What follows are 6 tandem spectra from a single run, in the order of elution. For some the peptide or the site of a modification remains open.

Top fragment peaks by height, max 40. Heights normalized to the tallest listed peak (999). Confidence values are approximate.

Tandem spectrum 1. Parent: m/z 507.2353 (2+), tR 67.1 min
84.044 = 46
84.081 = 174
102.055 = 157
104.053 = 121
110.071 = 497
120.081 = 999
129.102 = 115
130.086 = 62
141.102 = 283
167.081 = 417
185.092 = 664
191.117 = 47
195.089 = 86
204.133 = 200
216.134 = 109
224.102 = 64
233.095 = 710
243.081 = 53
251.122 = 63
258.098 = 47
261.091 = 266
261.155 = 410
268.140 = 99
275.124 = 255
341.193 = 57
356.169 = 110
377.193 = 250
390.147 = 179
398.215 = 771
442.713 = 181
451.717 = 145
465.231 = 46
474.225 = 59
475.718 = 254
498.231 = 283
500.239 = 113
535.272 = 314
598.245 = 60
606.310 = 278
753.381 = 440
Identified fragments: y2 +GK (204.13), y3 +H[Carbamidomethyl] (398.22), y4 +H (535.27), y4 2+ (268.14), y5 +A (606.31), y6 +F (753.38), y6 2+ (377.19), y7 2+ +M (442.71), b2 +EM (261.09), y1-H2O (129.10), y1-NH3 (130.09), b2-H2O (243.08), b3-H2O (390.15), b5-H2O (598.25), a1 (102.06), a2 (233.10), precursor-H2O 2+ (498.23), int(FAH) (356.17), immonium E-H2O (84.04), immonium K-NH3 (84.08), immonium M (104.05), immonium H (110.07), immonium F (120.08)
Putative IDs:
1. EMFAHH[Carbamidomethyl]GK | 0.65
2. EMFAHHGK[Carbamidomethyl] | 0.05
Same sequence; the site is what is uncertain.

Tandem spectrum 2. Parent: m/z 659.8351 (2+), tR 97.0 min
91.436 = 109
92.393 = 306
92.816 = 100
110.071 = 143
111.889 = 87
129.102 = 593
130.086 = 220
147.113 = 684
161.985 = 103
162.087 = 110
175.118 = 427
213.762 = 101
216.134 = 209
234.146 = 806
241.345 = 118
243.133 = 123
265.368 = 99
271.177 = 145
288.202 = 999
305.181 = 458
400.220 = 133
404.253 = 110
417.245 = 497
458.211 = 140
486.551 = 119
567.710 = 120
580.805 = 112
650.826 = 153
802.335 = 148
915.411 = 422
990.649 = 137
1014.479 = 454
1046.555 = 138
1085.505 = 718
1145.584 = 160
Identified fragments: y1 +K (147.11), y2 +S (234.15), y3 +A (305.18), y4 +V (404.25), y9 (1046.56), b6 (802.34), b7 +I (915.41), b7 2+ (458.21), b8 +V (1014.48), b9 +A (1085.51), y1-H2O (129.10), y1-NH3 (130.09), y2-H2O (216.13), precursor-H2O 2+ (650.83), int(EI) (243.13)
Putative IDs:
1. [Carbamidomethyl]-SQDEREIVASK | 0.75

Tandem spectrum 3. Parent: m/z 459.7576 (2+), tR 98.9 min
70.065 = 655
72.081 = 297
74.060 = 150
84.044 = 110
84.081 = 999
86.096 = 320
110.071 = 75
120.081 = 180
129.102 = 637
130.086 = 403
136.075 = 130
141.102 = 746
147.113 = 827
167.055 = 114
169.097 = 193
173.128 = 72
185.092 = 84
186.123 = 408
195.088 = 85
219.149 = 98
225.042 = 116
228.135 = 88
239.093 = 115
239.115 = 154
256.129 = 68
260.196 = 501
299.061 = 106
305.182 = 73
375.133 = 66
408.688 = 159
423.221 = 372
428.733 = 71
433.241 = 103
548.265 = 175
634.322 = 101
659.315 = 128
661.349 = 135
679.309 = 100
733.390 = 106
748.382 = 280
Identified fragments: y1 +K (147.11), y2 +I (260.20), y5 +QMD (634.32), y6 +V (733.39), b1 +[Carbamidomethyl]-K (186.12), b5 (659.32), y1-H2O (129.10), y1-NH3 (130.09), int(QMD) (375.13), immonium V (72.08), immonium Q-NH3 (84.04), immonium K-NH3 (84.08), immonium L/I (86.10)
Putative IDs:
1. [Carbamidomethyl]-KVQMDIK | 0.50
2. K[Carbamidomethyl]VQMDIK | 0.35
3. KGFYYLK | 0.05
Taxon: Helicobacter pylori

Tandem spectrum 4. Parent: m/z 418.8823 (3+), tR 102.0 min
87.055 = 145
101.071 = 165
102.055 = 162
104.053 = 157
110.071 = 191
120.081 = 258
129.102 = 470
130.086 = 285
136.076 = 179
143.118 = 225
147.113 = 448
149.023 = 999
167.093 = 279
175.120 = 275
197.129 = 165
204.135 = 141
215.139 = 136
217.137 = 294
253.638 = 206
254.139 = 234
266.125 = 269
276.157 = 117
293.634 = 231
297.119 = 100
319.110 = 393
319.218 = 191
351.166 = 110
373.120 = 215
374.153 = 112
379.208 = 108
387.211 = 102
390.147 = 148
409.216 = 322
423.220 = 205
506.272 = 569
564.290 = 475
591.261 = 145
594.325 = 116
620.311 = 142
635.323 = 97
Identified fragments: y1 +R (175.12), y3 +AY (409.22), y4 +P (506.27), y4 2+ (253.64), y5 +N (620.31), b2 +H[Carbamidomethyl]A (266.13), b3 +I (379.21), b4 2+ +Q (254.14), b5 +G (564.29), b6 +A (635.32), a1 (167.09), immonium N (87.06), immonium Q (101.07), immonium H (110.07), immonium Y (136.08)
Putative IDs:
1. H[Carbamidomethyl]AIQGANPAYR | 0.40
2. [Carbamidomethyl]-HAIQGANPAYR | 0.30
Same sequence; the site is what is uncertain.

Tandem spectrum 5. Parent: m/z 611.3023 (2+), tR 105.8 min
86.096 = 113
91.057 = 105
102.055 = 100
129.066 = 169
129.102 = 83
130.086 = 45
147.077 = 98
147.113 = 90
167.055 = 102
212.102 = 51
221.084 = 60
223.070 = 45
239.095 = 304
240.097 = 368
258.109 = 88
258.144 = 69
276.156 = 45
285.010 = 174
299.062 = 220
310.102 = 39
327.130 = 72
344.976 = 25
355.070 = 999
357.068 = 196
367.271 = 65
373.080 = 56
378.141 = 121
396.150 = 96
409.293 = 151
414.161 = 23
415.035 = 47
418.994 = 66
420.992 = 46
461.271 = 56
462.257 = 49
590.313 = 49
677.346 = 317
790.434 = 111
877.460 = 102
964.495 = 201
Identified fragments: y1 +K (147.11), y2 +Q[Deamidated] (276.16), y4 +SV (462.26), y5 +Q (590.31), y6 +S (677.35), y7 +L (790.43), y8 +S (877.46), y9 +S (964.50), b2 +EQ (258.11), y1-H2O (129.10), y1-NH3 (130.09), y2-H2O (258.14), b2-H2O (240.10), b3-H2O (327.13), b4-H2O (414.16), a1 (102.06), immonium L/I (86.10)
Putative IDs:
1. EQSSLSQSVQ[Deamidated]K | 0.95
PTMs: deamidation on Q10; Matched intensity: 37%; Bond coverage: 8 of 10; Taxon: Helicobacter pylori; Residues the ladder does not order: E1-Q2, S8-V9

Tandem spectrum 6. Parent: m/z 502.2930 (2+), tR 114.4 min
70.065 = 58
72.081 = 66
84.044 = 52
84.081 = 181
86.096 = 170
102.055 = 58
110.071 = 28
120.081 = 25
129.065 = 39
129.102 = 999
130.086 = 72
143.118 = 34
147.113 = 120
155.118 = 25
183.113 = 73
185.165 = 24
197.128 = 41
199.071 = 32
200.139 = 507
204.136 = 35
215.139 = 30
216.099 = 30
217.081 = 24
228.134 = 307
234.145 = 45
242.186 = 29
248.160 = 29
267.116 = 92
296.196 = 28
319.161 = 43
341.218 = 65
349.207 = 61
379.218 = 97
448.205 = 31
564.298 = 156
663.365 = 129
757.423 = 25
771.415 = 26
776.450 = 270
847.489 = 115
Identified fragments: y1 +K (147.11), y2 +T (248.16), y3 +T (349.21), y5 +SQ (564.30), y6 +V (663.37), y7 +L (776.45), y8 +A (847.49), b2 +[Carbamidomethyl]-VA (228.13), b3 +L (341.22), y1-NH3 (130.09), a1 (129.10), a2 (200.14), int(SQ) (216.10), immonium V (72.08), immonium Q-NH3 (84.04), immonium K-NH3 (84.08), immonium L/I (86.10)
Putative IDs:
1. [Carbamidomethyl]-VALVSQTTK | 0.85
PTMs: carbamidomethylation on the N-terminus; Matched intensity: 78%; Bond coverage: 7 of 8; Taxon: Helicobacter pylori; Residues the ladder does not order: S5-Q6

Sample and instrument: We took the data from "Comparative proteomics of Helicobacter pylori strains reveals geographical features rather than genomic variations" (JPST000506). Sample details: organism: Helicobacter pylori. Digestion of the proteins employed trypsin.